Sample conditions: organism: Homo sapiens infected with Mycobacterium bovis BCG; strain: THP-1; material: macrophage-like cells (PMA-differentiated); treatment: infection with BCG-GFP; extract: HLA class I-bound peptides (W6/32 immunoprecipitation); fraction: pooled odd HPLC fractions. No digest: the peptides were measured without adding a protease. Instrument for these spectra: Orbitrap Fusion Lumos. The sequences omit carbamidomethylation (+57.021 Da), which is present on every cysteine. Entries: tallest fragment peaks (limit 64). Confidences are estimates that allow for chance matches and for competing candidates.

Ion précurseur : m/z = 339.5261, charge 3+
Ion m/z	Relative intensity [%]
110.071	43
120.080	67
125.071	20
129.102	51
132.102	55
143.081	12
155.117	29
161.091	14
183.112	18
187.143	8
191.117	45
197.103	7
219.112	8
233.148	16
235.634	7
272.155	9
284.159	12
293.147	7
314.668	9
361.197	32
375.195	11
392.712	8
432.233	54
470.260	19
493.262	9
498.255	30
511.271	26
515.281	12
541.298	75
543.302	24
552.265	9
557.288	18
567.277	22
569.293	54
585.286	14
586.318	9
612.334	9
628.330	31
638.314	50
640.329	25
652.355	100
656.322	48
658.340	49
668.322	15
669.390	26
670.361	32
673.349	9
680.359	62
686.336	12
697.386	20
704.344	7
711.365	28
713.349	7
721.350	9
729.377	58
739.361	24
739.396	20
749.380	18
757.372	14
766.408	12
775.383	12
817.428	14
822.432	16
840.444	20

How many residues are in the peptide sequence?
It has 9 residues.

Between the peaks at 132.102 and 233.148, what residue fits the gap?
That is a gap of 101.046, so it matches threonine (T) (residue mass 101.048).

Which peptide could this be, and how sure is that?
{"KAFGRHSTL": "99%"}

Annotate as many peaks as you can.
110.071 Imm-H, 120.080 Imm-F, 132.102 y1, 183.112 b2-17, 233.148 y2, 272.155 b5-17^2, 361.197 int. FGR, 392.712 b7^2, 432.233 int. AFGR, 498.255 int. FGRH, 543.302 b5-17, 652.355 y6-18, 669.390 a6, 670.361 y6, 680.359 b6-17, 697.386 b6, 766.408 b7-18, 817.428 y7

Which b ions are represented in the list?
b6 and b7.

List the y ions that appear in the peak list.
y1, y2, y6 and y7.

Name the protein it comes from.
Zinc finger protein 789 (ZNF789, Q5FWF6, Homo sapiens), residues 320 to 328.

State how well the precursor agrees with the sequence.
The computed m/z is 339.5260; the error is therefore +0.2 ppm.